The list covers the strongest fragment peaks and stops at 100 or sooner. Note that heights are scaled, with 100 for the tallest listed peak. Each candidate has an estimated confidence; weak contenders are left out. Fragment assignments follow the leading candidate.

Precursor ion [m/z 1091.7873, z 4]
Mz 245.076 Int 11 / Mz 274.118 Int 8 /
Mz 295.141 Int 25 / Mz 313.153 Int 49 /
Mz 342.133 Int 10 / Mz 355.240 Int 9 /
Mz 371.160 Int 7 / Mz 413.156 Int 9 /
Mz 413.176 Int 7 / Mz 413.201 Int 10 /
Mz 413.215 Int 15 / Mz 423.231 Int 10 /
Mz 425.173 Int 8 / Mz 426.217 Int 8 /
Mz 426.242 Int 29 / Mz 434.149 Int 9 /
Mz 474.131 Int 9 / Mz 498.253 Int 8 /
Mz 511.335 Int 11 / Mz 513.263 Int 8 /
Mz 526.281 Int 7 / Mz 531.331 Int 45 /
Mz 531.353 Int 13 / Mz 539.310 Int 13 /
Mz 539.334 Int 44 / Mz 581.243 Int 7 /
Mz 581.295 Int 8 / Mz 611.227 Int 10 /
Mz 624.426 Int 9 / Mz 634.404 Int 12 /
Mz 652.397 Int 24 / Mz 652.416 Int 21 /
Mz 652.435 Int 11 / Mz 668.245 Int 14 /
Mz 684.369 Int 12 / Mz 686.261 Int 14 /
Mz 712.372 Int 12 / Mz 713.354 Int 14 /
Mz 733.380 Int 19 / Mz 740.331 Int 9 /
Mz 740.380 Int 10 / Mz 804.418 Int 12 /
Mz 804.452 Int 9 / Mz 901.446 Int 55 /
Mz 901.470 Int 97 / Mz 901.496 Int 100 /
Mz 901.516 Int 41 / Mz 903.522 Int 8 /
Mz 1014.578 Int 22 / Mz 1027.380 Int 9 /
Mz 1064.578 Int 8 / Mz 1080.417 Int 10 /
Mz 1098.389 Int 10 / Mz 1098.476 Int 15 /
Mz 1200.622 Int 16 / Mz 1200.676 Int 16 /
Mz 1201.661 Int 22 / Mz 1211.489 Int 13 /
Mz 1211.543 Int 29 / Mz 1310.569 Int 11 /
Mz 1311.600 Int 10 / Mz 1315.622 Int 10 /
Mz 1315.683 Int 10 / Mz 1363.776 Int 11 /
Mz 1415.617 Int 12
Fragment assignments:
  733.380 y7
  804.418 y8 +A
  901.470 y9 +P
  1200.622 y11 +WL
  245.076 b2 +DE
  686.261 b7
  1027.380 b10 +PDE
  1211.489 b12 +AL
  1310.569 b13 +V
  668.245 b7-18
  1080.417 b11-18
  413.201 int PSLD
  434.149 int C(+57.02)C(+57.02)L
  652.397 int PSQLLI
Putative IDs:
1. DEGPASEPDEALVDEC(+57.02)C(+57.02)LLPSQLLIPSLDWLPASDGLVSR, fairly confident
Chemical formula: C189H299N47O67S2 | Calculated mass: 4363.0876 Da | Precursor error: +7.4 ppm | Matched intensity: 24% | Protein match: Mediator of RNA polymerase II transcription subunit 16 (MED16, Q9Y2X0) | Position in protein: 702-741 | Precursor neutral mass: 4363.120 Da

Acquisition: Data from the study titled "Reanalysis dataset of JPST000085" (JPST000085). The sample originates from Homo sapiens. Sample conditions: strain: 585A1 induced pluripotent stem cell line; material: cells. The protease used was trypsin. Run on TripleTOF 5600.